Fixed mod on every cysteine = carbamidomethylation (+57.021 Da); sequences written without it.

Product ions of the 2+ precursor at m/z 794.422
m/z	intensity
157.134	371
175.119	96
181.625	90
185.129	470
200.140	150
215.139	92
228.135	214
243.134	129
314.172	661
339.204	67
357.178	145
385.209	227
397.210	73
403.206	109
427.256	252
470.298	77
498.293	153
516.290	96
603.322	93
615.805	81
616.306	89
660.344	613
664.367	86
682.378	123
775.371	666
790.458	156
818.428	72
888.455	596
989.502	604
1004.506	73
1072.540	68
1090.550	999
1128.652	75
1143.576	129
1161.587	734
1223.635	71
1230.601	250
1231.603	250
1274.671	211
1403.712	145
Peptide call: AIELATTLDGSLNNR, probability 0.99
PTMs: none | Formula: C66H114N20O25 | Calculated monoisotopic mass: 1586.8264 Da | Backbone bonds with an ion: 12 of 14 | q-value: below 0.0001 | Measured neutral mass: 1586.829 Da | Order not shown by the fragments: A1-I2
Annotation: 175.119 -> y1, 403.206 -> y3, 516.290 -> y4, 603.322 -> y5, 660.344 -> y6, 775.371 -> y7, 888.455 -> y8, 989.502 -> y9, 1090.550 -> y10, 1161.587 -> y11, 1274.671 -> y12, 1403.712 -> y13, 185.129 -> b2, 314.172 -> b3, 427.256 -> b4, 498.293 -> b5, 1143.576 -> y11-H2O, 682.378 -> b7-H2O, 157.134 -> a2, 470.298 -> a5, 200.140 -> int(LN-CO), 215.139 -> int(TL), 228.135 -> int(LN), 243.134 -> int(IE)

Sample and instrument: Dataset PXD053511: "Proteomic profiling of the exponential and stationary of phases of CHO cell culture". The material is from Cricetulus griseus. The sample: strain: CHO-K1GS (non-antibody producing); material: cell pellet; medium: CD FortiCHO with 4 mM L-glutamine; treatment: cycloheximide before harvest; dose: 100 µg/ml for 5 min; time: 96 h (exponential phase). Digestion protease: trypsin. MS2 spectra: HCD, acquired on Orbitrap Eclipse.